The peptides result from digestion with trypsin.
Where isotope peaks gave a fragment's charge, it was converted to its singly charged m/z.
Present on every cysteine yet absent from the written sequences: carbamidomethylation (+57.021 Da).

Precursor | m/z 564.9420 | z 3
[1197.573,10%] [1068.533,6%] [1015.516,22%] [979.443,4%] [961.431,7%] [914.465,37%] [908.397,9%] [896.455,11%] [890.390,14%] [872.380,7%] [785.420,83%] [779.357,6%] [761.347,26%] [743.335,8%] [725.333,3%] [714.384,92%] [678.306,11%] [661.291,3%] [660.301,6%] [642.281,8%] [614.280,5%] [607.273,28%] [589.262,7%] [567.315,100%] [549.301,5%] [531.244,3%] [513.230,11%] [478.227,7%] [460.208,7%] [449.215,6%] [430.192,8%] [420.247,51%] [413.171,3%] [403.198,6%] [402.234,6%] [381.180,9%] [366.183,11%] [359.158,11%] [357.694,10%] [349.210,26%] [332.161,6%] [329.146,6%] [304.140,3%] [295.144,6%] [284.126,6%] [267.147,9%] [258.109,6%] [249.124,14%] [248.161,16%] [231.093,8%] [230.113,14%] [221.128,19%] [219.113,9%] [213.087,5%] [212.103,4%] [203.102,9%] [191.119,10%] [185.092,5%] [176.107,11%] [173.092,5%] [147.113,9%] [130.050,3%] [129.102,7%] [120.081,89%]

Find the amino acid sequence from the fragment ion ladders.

With a charge of 3+, the precursor at m/z 564.9420 amounts to 1691.804 Da as a neutral molecule.

y series from the C-terminal end, starting value H2O + H+ (19.018):
y1 147.113: +128.095 = K
y2 248.161: +101.048 = T
y3 349.210: +101.049 = T
y4 420.247: +71.037 = A
y5 567.315: +147.068 = F
y6 714.384: +147.069 = F
y7 785.420: +71.036 = A
y8 914.465: +129.045 = E
y9 1015.516: +101.051 = T
Mass difference, last y ion to MH+: 677.30 = an unresolved gap

b series, read from the N-terminus, starting from a proton (1.007):
b2 249.124: +248.117 = possibly F + T (order not shown)
b4 478.227: +229.103 = possibly Q + T (order not shown)
b5 607.273: +129.046 = E
b6 678.306: +71.033 = A
b7 779.357: +101.051 = T
b8 908.397: +129.040 = E
b9 979.443: +71.046 = A

From these steps alone: <248.117><229.103>EATEAFFATTK.

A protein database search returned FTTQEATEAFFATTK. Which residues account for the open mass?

248.117: FT, 248.116 by calculation
229.103: TQ, 229.106 by calculation
The peptide's calculated mass is 1691.804 Da.

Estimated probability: 99%
Peak assignments: 567.315 is y5, 714.384 is y6, 120.081 is imm. F, 785.420 is y7, 420.247 is y4, 914.465 is y8, 607.273 is b5, 349.210 is y3, 761.347 is b7-18, 1015.516 is y9, 221.128 is a2, 248.161 is y2, 230.113 is int. TQ, 890.390 is b8-18, 249.124 is b2, 678.306 is b6, 366.183 is int. AFF, 359.158 is int. TQE, 896.455 is y8-18, 191.119 is int. AF-28, 1197.573 is y11-18, 357.694 is y6^2+, 203.102 is int. TT, 147.113 is y1, 267.147 is int. FF-28, 908.397 is b8, 219.113 is int. AF, 430.192 is int. TQEA, 589.262 is b5-18, 460.208 is int. TTQE, 961.431 is b9-18, 129.102 is y1-18, 478.227 is b4, 1068.533 is y10-18, 660.301 is b6-18, 402.234 is y4-18, 258.109 is int. QE, 449.215 is y8-17^2+, 329.146 is int. QEA, 779.357 is b7, 295.144 is int. FF, 332.161 is b3-18, 549.301 is y5-18, 173.092 is int. AT, 185.092 is int. TT-18, 979.443 is b9, 212.103 is int. TQ-18, 661.291 is b6-17